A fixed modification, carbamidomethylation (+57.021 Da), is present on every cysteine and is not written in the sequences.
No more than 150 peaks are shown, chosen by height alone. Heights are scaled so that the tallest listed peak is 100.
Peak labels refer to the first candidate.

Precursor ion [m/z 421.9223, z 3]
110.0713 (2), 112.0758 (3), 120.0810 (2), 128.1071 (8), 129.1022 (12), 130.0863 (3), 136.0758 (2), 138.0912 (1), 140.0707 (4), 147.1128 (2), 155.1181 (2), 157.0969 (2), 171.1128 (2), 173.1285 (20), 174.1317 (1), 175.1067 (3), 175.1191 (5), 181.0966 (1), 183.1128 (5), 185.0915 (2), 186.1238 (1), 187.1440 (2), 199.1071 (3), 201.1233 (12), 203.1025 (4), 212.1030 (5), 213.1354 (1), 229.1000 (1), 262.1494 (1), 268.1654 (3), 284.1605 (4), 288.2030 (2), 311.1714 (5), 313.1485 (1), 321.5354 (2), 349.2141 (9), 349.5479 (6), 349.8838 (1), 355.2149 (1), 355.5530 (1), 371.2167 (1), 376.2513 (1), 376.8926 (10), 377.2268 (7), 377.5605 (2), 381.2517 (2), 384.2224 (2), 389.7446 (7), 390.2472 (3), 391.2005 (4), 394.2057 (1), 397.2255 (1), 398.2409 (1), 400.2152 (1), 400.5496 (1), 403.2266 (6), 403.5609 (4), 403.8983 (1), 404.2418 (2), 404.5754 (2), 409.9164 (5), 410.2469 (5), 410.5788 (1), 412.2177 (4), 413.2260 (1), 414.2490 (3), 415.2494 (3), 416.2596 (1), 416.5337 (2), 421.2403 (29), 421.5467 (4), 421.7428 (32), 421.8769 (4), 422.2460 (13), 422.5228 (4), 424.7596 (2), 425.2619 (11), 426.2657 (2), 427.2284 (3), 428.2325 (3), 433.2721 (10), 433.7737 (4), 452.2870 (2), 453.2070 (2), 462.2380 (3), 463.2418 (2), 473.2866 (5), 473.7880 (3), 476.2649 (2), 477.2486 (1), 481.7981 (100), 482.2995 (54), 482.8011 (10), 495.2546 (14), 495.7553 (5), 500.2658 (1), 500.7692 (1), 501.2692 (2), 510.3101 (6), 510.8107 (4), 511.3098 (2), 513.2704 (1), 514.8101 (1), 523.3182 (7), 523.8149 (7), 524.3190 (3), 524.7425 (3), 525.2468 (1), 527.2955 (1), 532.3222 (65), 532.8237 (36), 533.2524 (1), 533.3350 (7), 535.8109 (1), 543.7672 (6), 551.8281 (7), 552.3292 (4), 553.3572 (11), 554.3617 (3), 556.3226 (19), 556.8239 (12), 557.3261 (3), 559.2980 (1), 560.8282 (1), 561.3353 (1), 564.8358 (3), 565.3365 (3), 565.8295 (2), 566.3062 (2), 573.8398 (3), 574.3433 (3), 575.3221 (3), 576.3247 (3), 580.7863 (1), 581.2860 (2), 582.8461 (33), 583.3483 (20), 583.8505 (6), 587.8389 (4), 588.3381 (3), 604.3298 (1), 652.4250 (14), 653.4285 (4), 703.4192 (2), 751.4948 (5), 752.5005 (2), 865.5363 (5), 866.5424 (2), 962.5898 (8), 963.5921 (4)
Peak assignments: y1 +R at 175.1191 | y2 +I at 288.2030 | y3 +H at 425.2619 | y3++ at 213.1354 | y4 +K at 553.3572 | y5 +V at 652.4250 | y6 +V at 751.4948 | y6++ at 376.2513 | y7 +N at 865.5363 | y7++ at 433.2721 | y8 +P at 962.5898 | y8++ at 481.7981 | y8+++ at 321.5354 | y9++ +T at 532.3222 | y9+++ at 355.2149 | y10++ +T at 582.8461 | b2 +VT at 201.1233 | b5 +TPN at 513.2704 | y7-NH3++ at 424.7596 | y8-NH3++ at 473.2866 | y9-H2O++ at 523.3182 | y10-H2O++ at 573.8398 | b2-H2O at 183.1128 | b3-H2O at 284.1605 | b5-H2O at 495.2546 | a2 at 173.1285 | internal TP-CO at 171.1128 | internal TT-CO at 175.1067 | internal TP-H2O at 181.0966 | internal TT-H2O at 185.0915 | internal TP at 199.1071 | internal TT at 203.1025 | internal PN at 212.1030 | internal PNV at 311.1714 | internal TPN at 313.1485 | internal TPNV at 412.2177 | imm. H at 110.0713 | a2 iso1 at 174.1317 | y9+++ iso1 at 355.5530 | y3 iso1 at 426.2657 | y7++ iso1 at 433.7737 | y8-NH3++ iso1 at 473.7880 | y8++ iso1 at 482.2995 | y8++ iso2 at 482.8011 | y9-H2O++ iso1 at 523.8149 | y9-H2O++ iso2 at 524.3190 | y9++ iso1 at 532.8237 | y4 iso1 at 554.3617 | y10-H2O++ iso1 at 574.3433 | y10++ iso1 at 583.3483 | y10++ iso2 at 583.8505 | y5 iso1 at 653.4285 | y6 iso1 at 752.5005 | y7 iso1 at 866.5424 | y8 iso1 at 963.5921
Proposed peptide: VTTPNVVKHIR
Confidence in the match: 99%
PTMs: none | Calculated mass: 1262.7459 Da | Precursor error: -0.7 ppm | Intensity explained: 59% | Cleavages seen: 10 of 10

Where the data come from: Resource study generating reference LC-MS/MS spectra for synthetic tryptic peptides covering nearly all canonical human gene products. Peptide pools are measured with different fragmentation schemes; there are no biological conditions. Sample conditions: run type: standard. Fragment ions were generated by HCD. Sample: chemically synthesised peptides.